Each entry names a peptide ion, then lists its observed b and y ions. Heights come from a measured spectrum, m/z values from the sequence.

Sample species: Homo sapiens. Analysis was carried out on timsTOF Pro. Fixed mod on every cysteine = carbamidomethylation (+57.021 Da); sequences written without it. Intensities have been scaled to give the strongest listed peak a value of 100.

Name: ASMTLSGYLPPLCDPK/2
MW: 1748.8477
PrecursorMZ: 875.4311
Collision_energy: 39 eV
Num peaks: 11
504.249 82 b5
591.281 46 b6
648.302 85 b7
811.365 51 b8
826.413 88 y7
924.450 94 b9
939.497 46 y8
1102.560 100 y9
1159.582 100 y10
1246.614 46 y11
1359.698 44 y12

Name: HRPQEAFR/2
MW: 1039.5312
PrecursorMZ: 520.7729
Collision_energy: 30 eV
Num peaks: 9
294.167 47 b2
322.187 30 y2
393.224 16 y3
522.267 30 y4
648.321 20 b5
650.326 34 y5
719.358 12 b6
747.378 100 y6
866.427 30 b7

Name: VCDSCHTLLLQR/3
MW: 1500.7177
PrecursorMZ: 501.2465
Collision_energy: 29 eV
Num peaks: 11
260.106 36 b2
416.262 40 y3
440.772 100 y7 2+
529.346 41 y4
564.303 64 y9 2+
642.430 18 y5
664.310 72 b11 2+
701.832 64 y11 2+
743.477 93 y6
860.303 42 b7
880.536 61 y7

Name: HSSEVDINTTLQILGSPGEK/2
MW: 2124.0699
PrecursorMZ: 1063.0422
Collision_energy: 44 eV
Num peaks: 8
225.098 38 b2
430.230 100 y4
517.262 68 y5
540.241 43 b5
574.283 32 y6
687.367 22 y7
800.451 58 y8
882.395 58 b8

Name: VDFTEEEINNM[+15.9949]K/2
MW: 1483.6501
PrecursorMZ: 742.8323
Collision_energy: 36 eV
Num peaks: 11
408.191 55 y3
463.219 74 b4
522.234 72 y4
592.261 7 b5
635.318 66 y5
764.361 49 y6
850.346 47 b7
893.403 31 y7
1022.446 100 y8
1123.494 31 y9
1270.562 42 y10

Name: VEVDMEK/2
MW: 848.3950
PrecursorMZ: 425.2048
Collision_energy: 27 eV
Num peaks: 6
229.118 33 b2
276.155 38 y2
407.196 36 y3
522.223 54 y4
621.291 29 y5
750.334 100 y6

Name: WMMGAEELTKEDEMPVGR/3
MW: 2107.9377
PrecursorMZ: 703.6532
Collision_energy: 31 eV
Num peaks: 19
232.140 54 y2
318.127 63 b2
428.262 40 y4
449.168 56 b3
530.758 58 y9 2+
559.302 47 y5
637.824 67 y11 2+
653.794 76 b11 2+
688.345 33 y6
702.345 74 y12 2+
766.867 95 y13 2+
802.385 63 y14 2+
803.372 42 y7
830.896 92 y15 2+
896.416 100 y16 2+
932.414 41 y8
961.936 61 y17 2+
1060.509 46 y9
1161.557 31 y10

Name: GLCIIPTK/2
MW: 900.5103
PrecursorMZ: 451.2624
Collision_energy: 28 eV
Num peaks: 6
248.160 100 y2
345.213 58 y3
444.228 72 b4
458.297 63 y4
571.381 93 y5
731.412 64 y6

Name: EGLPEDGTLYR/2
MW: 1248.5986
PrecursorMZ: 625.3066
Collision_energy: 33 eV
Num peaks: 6
451.266 83 y3
609.336 71 y5
641.278 88 b6
724.362 59 y6
853.405 65 y7
950.458 100 y8

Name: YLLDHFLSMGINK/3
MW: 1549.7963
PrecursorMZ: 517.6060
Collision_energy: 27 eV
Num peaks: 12
261.156 100 y2
505.266 36 b4
523.776 41 y9 2+
562.302 71 y5
581.290 81 y10 2+
637.832 65 y11 2+
642.325 56 b5
649.334 61 y6
694.374 62 y12 2+
789.393 44 b6
909.486 21 y8
1161.572 18 y10

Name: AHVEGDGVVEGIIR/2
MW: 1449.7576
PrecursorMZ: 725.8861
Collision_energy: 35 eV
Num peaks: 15
209.103 70 b2
308.172 74 b3
437.214 85 b4
494.236 21 b5
609.263 71 b6
666.284 100 b7
686.420 52 y6
765.353 48 b8
785.488 55 y7
842.509 57 y8
957.536 33 y9
1014.558 25 y10
1143.600 93 y11
1163.569 54 b12
1242.669 21 y12